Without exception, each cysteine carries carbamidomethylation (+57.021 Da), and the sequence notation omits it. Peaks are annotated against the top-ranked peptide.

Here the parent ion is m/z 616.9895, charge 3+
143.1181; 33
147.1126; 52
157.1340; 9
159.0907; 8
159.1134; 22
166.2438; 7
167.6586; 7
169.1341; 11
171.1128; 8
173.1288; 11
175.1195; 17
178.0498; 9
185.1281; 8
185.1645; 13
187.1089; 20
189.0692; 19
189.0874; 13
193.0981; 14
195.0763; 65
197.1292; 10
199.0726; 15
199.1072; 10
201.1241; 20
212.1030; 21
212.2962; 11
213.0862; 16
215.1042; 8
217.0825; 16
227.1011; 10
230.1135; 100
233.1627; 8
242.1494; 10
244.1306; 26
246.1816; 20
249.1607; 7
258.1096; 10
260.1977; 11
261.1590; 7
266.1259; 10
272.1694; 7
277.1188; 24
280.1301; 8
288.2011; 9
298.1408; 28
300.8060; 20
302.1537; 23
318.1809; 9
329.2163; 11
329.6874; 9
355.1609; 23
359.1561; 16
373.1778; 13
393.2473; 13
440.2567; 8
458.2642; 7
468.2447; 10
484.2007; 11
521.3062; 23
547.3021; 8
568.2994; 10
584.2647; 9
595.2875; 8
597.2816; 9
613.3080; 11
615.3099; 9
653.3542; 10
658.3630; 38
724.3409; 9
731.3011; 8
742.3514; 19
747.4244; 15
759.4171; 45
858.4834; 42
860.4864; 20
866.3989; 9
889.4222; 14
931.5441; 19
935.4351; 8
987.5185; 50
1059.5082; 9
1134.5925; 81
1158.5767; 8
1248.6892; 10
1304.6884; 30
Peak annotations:
- 147.1126: y1 +K
- 246.1816: y2 +V
- 393.2473: y3 +F
- 197.1292: y3++
- 521.3062: y4 +Q
- 261.1590: y4++
- 658.3630: y5 +H
- 329.6874: y5++
- 759.4171: y6 +T
- 858.4834: y7 +V
- 987.5185: y8 +E
- 1134.5925: y9 +F
- 1304.6884: y11 +GI
- 230.1135: b2 +TQ
- 359.1561: b3 +E
- 212.1030: b2-H2O
- 213.0862: b2-NH3
- 584.2647: b6-H2O
- 244.1306: internal SVG
- 318.1809: internal GIF
Likeliest peptide: TQESVGIFEVTHQFVK 99%
Calculated mass: 1847.9418 Da
Backbone bonds with an ion: 12 of 15
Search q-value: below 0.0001
Source protein: CXXC motif containing zinc binding protein (Czib, Q498R7)
Position in protein: 144-159
Neutral mass: 1847.947 Da
Residues the ladder does not order: T1-Q2, S4-V5, G6-I7

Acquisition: The sample derives from Rattus norvegicus. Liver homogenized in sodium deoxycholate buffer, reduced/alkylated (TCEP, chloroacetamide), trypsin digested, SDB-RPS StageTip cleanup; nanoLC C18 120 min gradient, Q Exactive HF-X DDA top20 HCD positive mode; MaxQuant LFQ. Sample details: strain: Sprague-Dawley; material: liver; treatment: none (standard diet alone); dose: 0 mg/kg body weight; medium: standard diet; time: 12 weeks. Digestion protease: trypsin. The peptide ions were fragmented by HCD.